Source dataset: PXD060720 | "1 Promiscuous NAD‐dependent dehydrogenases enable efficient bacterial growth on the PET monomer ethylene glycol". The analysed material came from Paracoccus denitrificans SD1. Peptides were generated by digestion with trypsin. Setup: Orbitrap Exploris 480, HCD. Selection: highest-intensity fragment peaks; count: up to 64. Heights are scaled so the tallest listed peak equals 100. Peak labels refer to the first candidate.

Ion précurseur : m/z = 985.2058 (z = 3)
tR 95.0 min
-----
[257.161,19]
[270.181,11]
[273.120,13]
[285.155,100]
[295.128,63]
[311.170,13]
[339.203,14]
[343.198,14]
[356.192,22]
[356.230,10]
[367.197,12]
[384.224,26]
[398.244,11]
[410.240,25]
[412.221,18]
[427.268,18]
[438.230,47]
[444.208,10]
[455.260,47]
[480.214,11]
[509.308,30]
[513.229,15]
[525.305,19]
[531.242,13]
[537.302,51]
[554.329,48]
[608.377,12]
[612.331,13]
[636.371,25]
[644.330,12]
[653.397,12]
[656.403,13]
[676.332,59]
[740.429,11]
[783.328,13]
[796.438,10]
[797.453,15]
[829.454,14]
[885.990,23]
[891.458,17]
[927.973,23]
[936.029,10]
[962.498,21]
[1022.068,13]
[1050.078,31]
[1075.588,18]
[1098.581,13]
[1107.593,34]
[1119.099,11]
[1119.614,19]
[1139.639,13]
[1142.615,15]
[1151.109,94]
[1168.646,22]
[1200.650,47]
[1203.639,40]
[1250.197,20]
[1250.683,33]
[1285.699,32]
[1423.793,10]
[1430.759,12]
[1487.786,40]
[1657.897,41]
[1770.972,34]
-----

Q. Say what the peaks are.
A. 480.214 y4; 676.332 y6 +PV; 891.458 y8 +SK; 962.498 y9 +A; 1075.588 y10 +L; 1203.639 y12 +GA; 1430.759 y14 +NI; 1487.786 y15 +G; 1657.897 y17 +GL; 829.454 y17(2+); 1770.972 y18 +L; 885.990 y18(2+); 1050.078 y22(2+); 1107.593 y23(2+) +N[+0.9840]; 1151.109 y24(2+) +S; 1200.650 y25(2+) +V; 1285.699 y27(2+) +AV; 285.155 b3 +GNL; 384.224 b4 +V; 455.260 b5 +A; 554.329 b6 +V; 653.397 b7 +V; 740.429 b8 +S; 1139.639 b25(2+); 612.331 y6-CH4SO; 1423.793 y15-CH4SO; 797.453 y17-CH4SO(2+); 1098.581 y23-H2O(2+); 1168.646 y25-CH4SO(2+); 367.197 b4-NH3; 438.230 b5-NH3; 537.302 b6-NH3; 636.371 b7-NH3; 257.161 a3; 356.230 a4; 427.268 a5; 270.181 internal VAV; 343.198 internal ALAS; 356.192 internal NIGA

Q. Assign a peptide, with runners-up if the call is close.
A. {"GNLVAVVSN[+0.9840]GTAVLGLGNIGALASKPVM[+15.9949]EGK": "highly likely, 95%"}

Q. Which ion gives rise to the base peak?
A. The m/z 285.155 peak is b3, meaning the first 3 residues (GNL), charge 1+.

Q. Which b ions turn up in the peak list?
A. b3, b4, b5, b6, b7, b8 and b25.

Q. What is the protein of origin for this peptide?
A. Malate dehydrogenase (Oxaloacetate-decarboxylating) (NADP(+))., Phosphate acetyltransferase (Pden_2224, A1B472), residues 68 to 98.

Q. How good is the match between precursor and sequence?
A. The calculated value is m/z 985.2057, and the resulting error is +0.1 ppm.